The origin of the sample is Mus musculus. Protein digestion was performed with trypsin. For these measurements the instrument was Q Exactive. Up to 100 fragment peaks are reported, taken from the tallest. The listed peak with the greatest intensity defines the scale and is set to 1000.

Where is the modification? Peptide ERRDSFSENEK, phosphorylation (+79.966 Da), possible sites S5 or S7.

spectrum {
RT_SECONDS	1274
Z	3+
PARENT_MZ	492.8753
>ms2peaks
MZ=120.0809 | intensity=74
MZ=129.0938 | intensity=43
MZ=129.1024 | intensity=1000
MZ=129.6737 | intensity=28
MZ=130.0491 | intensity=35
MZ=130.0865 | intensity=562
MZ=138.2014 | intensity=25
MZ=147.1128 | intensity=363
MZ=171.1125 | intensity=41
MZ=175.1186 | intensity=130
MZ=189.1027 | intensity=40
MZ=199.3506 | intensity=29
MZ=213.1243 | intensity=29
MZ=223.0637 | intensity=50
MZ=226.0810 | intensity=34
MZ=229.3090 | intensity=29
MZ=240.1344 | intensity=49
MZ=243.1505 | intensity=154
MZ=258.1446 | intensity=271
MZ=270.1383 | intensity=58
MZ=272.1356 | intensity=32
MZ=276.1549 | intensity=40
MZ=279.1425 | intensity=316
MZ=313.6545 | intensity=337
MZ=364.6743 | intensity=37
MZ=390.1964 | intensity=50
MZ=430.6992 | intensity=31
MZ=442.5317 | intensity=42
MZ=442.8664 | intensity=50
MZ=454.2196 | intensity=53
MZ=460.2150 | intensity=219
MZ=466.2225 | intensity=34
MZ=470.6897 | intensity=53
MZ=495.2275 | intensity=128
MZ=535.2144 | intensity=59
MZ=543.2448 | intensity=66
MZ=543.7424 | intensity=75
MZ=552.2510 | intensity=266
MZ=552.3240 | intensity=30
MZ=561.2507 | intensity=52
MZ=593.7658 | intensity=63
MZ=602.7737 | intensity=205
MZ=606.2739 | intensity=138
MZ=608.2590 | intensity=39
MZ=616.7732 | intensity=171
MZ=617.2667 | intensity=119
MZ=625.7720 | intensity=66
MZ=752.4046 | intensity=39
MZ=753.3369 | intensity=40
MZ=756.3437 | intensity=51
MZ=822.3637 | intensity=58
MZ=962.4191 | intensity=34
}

The peptide is ERRDS(+79.97)FSENEK; the site is S5. For y5+ at 606.2739 and y6+ at 753.3369, S5 gives a match and placement on S7 gives none.

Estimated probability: 0.98
Peak identities:
ion	m/z
imm(F)	120.08
y1-H2O+	129.10
y1-NH3+	130.09
y1+	147.11
y2-H2O+	258.14
b4-H2O++	270.14
internal RD	272.14
y2+	276.15
b4++	279.14
b5-H3PO4++	313.65
y3+	390.20
b7-H3PO4++	430.70
precursor-H3PO4+++	460.22
b7-H2O++	470.69
b8-H3PO4++	495.23
b8-H2O++	535.21
b9-H3PO4++	552.25
y5+	606.27
b10-H3PO4++	616.77
y6+	753.34
y7-H3PO4+	822.36